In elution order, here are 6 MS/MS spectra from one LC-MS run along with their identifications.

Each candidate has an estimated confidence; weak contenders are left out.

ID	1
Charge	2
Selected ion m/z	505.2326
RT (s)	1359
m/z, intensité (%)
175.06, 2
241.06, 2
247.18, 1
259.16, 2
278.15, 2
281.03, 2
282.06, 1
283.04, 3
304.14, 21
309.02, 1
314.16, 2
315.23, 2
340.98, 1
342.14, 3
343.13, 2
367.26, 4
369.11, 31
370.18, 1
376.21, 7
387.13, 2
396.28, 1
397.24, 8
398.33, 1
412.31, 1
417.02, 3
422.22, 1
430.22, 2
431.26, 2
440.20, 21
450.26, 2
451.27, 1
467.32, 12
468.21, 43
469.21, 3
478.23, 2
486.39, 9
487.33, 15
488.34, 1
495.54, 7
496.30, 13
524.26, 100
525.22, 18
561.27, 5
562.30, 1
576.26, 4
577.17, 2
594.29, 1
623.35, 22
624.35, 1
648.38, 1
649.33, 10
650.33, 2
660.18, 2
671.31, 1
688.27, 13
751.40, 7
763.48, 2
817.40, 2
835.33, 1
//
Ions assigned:
175.06,y1
304.14,y2
467.32,y3
524.26,y4
623.35,y5
751.40,y6
376.21,y6(2+)
387.13,b3
486.39,b4
367.26,y6-H2O(2+)
241.06,b2-H2O
369.11,b3-H2O
468.21,b4-H2O
688.27,b6-H2O
496.30,precursor-H2O(2+)
624.35,y5 iso1
Ranking:
#1 EEQVGYER, 99%
Molecular formula: C42H64N12O17
Monoisotopic mass: 1008.4512 Da
Mass error: -0.6 ppm
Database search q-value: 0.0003
Protein's organism: Clostridioides difficile
Order not shown by the fragments: none

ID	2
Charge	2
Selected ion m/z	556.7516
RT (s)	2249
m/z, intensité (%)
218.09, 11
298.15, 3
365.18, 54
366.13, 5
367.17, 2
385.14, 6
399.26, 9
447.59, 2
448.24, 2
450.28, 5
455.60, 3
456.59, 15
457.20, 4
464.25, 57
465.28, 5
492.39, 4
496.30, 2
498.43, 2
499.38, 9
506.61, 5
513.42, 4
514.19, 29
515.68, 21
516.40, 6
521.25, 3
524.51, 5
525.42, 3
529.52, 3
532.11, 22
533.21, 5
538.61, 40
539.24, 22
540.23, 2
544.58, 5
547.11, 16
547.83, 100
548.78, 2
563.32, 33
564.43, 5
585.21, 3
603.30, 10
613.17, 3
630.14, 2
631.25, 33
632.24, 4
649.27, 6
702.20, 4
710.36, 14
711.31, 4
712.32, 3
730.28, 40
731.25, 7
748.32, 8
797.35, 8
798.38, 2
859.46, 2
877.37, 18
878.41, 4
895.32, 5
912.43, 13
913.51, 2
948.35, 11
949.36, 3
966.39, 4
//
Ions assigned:
218.09,y2
365.18,y3
464.25,y4
563.32,y5
710.36,y6
797.35,y7
399.26,y7(2+)
912.43,y8
456.59,y8(2+)
649.27,b6
748.32,b7
895.32,b8
298.15,b3-H2O
385.14,b4-H2O
532.11,b5-H2O
631.25,b6-H2O
730.28,b7-H2O
877.37,b8-H2O
948.35,b9-H2O
547.83,precursor-H2O(2+)
366.13,y3 iso1
465.28,y4 iso1
533.21,b5-H2O iso1
564.43,y5 iso1
632.24,b6-H2O iso1
711.31,y6 iso1
731.25,b7-H2O iso1
798.38,y7 iso1
878.41,b8-H2O iso1
913.51,y8 iso1
949.36,b9-H2O iso1
Ranking:
#1 EADSM[+15.9949]VVM[+15.9949]AK, 99%
Molecular formula: C44H77N11O18S2
Monoisotopic mass: 1111.4889 Da
Mass error: -0.3 ppm
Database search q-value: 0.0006
Protein's organism: Clostridioides difficile
Order not shown by the fragments: E1-A2, A9-K10

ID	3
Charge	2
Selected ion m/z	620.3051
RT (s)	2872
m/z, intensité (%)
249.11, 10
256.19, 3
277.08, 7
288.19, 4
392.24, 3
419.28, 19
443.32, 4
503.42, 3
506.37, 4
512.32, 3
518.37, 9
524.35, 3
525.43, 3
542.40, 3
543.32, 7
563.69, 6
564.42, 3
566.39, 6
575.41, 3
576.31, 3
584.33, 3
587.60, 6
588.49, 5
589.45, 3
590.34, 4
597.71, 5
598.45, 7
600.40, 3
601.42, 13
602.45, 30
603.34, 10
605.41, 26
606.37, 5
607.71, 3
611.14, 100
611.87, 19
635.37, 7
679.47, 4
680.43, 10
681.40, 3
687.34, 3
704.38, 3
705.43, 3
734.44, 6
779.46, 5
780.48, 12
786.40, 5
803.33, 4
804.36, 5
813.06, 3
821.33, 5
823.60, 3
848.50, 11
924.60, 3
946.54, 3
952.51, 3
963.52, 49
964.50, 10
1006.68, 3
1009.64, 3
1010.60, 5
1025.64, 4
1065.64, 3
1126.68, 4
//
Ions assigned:
288.19,y2
419.28,y3
518.37,y4
605.41,y5
734.44,y6
848.50,y7
963.52,y8
392.24,b3
506.37,b4
635.37,b5
821.33,b7
952.51,b8
1065.64,b9
946.54,y8-NH3
704.38,b6-H2O
705.43,b6-NH3
803.33,b7-H2O
804.36,b7-NH3
249.11,a2
611.14,precursor-H2O(2+)
606.37,y5 iso1
964.50,y8 iso1
Ranking:
#1 LYDNESVMLR, 99%
Molecular formula: C53H86N14O18S
Monoisotopic mass: 1238.5965 Da
Mass error: -0.7 ppm
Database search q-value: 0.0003
Protein's organism: Clostridioides difficile
Order not shown by the fragments: L1-Y2

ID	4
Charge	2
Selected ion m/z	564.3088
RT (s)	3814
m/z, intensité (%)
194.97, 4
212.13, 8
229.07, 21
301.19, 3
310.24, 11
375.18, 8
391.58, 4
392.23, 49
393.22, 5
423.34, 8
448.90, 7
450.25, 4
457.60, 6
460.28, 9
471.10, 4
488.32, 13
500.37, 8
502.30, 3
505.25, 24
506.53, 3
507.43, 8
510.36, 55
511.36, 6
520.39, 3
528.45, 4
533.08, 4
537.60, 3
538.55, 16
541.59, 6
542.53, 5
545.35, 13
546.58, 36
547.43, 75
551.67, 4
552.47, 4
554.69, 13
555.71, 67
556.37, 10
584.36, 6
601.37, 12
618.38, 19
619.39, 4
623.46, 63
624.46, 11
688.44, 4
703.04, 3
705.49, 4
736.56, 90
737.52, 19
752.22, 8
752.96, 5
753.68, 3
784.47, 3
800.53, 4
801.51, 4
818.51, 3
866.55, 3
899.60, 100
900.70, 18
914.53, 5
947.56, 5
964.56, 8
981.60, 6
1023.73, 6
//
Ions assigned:
310.24,y2
423.34,y3
510.36,y4
623.46,y5
736.56,y6
899.60,y7
507.43,y8(2+)
229.07,b2
392.23,b3
505.25,b4
618.38,b5
705.49,b6
818.51,b7
981.60,b8
212.13,b2-NH3
375.18,b3-NH3
488.32,b4-NH3
601.37,b5-NH3
688.44,b6-NH3
800.53,b7-H2O
801.51,b7-NH3
964.56,b8-NH3
555.71,precursor-H2O(2+)
393.22,b3 iso1
511.36,y4 iso1
619.39,b5 iso1
624.46,y5 iso1
737.52,y6 iso1
900.70,y7 iso1
Ranking:
#1 NNYLLSLYK, 99%
Molecular formula: C53H82N12O15
Monoisotopic mass: 1126.6023 Da
Mass error: +0.7 ppm
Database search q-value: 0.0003
Protein's organism: Clostridioides difficile
Order not shown by the fragments: none

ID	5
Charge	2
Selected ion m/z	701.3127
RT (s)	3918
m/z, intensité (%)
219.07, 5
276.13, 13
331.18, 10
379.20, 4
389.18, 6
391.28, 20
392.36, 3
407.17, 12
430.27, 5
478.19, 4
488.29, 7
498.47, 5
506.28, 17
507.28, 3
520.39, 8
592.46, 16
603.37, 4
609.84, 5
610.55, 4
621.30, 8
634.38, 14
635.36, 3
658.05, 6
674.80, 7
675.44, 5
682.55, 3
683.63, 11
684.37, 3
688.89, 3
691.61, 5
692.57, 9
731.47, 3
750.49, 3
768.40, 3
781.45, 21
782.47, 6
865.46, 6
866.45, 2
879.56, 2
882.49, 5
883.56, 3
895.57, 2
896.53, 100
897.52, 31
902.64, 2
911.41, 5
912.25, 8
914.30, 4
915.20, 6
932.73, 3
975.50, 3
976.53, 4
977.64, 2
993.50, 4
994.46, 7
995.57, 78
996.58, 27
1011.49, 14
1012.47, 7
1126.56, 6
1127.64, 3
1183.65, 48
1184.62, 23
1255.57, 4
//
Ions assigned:
391.28,y3
520.39,y4
634.38,y5
781.45,y6
896.53,y7
995.57,y8
498.47,y8(2+)
1126.56,y9
1183.65,y10
592.46,y10(2+)
658.05,y11(2+)
219.07,b2
276.13,b3
407.17,b4
506.28,b5
621.30,b6
768.40,b7
882.49,b8
1011.49,b9
1255.57,b11
389.18,b4-H2O
488.29,b5-H2O
603.37,b6-H2O
750.49,b7-H2O
865.46,b8-NH3
993.50,b9-H2O
994.46,b9-NH3
379.20,a4
478.19,a5
692.57,precursor-H2O(2+)
392.36,y3 iso1
507.28,b5 iso1
635.36,y5 iso1
782.47,y6 iso1
866.45,b8-NH3 iso1
883.56,b8 iso1
897.52,y7 iso1
996.58,y8 iso1
1012.47,b9 iso1
1127.64,y9 iso1
1184.62,y10 iso1
Ranking:
#1 SMGMVDFNEPFK, 99%
Molecular formula: C62H92N14O19S2
Monoisotopic mass: 1400.6105 Da
Mass error: +0.3 ppm
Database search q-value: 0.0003
Protein's organism: Clostridioides difficile
Order not shown by the fragments: P10-F11

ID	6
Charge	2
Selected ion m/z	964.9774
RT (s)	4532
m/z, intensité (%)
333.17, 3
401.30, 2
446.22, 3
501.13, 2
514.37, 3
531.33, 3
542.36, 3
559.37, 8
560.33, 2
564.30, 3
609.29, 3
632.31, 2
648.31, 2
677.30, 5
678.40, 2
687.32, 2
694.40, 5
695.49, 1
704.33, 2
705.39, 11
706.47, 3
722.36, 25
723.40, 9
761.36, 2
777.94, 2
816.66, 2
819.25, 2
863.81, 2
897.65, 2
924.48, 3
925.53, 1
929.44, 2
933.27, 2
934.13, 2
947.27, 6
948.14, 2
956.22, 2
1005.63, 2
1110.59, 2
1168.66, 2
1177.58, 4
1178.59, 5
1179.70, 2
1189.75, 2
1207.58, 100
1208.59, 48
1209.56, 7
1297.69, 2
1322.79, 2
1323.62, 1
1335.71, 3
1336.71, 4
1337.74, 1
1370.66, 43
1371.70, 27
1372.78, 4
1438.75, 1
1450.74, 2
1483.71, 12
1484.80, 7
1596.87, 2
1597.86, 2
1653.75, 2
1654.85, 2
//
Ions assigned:
632.31,y5
761.36,y6
924.48,y7
1207.58,y9
1370.66,y10
1483.71,y11
333.17,b3
446.22,b4
559.37,b5
722.36,b6
1297.69,b10
542.36,b5-NH3
705.39,b6-NH3
531.33,a5
694.40,a6
956.22,precursor-H2O(2+)
560.33,b5 iso1
706.47,b6-NH3 iso1
723.40,b6 iso1
925.53,y7 iso1
1208.59,y9 iso1
1371.70,y10 iso1
1484.80,y11 iso1
Ranking:
#1 FGQILYPWYEQDIEK, 99%
Molecular formula: C93H129N19O26
Monoisotopic mass: 1927.9356 Da
Mass error: +2.4 ppm
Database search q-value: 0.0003
Protein's organism: Clostridioides difficile
Order not shown by the fragments: F1-Q3, P7-W8, Q11-K15

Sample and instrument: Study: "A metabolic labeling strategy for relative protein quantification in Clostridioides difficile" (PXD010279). The sample derives from Clostridioides difficile 630. The study establishes 15N metabolic labeling for relative protein quantification in Clostridioides difficile 630Δerm. Cytosolic proteomes of cells grown in complex medium (BHI) and two minimal media (CDMM, CDCM), harvested in late exponential and early stationary phase in biological triplicates, were spiked with a 15N-labelled heavy standard and compared with label-free quantification (NSAF, LFQ). Experimental condition: strain: 630Δerm; material: cells; extract: cytosolic protein fraction; medium: brain heart infusion (BHI) complex medium; time: late exponential phase; internal standard: 15N-labelled cells grown on 15N-CDCM. Enzymatic digestion was performed using trypsin. Setup: LTQ Orbitrap Velos, CID. Expect fragment mass errors of up to 0.5 m/z.